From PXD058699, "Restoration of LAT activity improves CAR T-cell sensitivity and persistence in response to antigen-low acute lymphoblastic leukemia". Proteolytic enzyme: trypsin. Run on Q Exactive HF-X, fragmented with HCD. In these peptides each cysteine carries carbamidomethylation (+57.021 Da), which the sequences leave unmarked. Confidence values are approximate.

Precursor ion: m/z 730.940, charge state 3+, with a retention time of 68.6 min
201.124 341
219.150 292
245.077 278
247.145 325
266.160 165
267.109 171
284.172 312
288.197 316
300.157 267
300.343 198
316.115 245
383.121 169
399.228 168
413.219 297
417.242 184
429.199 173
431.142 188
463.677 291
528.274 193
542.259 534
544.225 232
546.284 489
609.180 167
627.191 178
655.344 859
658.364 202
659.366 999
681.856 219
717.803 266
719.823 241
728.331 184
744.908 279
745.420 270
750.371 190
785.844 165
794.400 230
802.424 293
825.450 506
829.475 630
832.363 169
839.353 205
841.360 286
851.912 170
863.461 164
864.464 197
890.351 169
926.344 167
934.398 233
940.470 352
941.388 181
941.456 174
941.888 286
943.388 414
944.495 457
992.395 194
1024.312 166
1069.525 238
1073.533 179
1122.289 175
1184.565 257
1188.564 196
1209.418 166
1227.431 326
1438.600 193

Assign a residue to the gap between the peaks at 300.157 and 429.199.
A gap of 129.042 fits glutamate (E), residue mass 129.043.

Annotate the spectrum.
284.172: y2 +HK
413.219: y3 +E
542.259: y4 +E
655.344: y5 +L
825.450: y7 +GL
940.470: y8 +D
1069.525: y9 +E
1184.565: y10 +D
300.157: b3 +IGE
429.199: b4 +E
544.225: b5 +D
1122.289: b9
266.160: y2-H2O
1024.312: b9-H3PO4
316.115: int(GEE)
399.228: int(DGLL)
431.142: int(GEED)

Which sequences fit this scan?
IGEEDS[Phospho]T[Phospho]DDEDGLLEEHK 99%

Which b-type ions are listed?
b3, b4, b5 and b9.

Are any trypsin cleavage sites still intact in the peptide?
No missed cleavages.

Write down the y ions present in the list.
y2, y3, y4, y5, y7, y8, y9 and y10.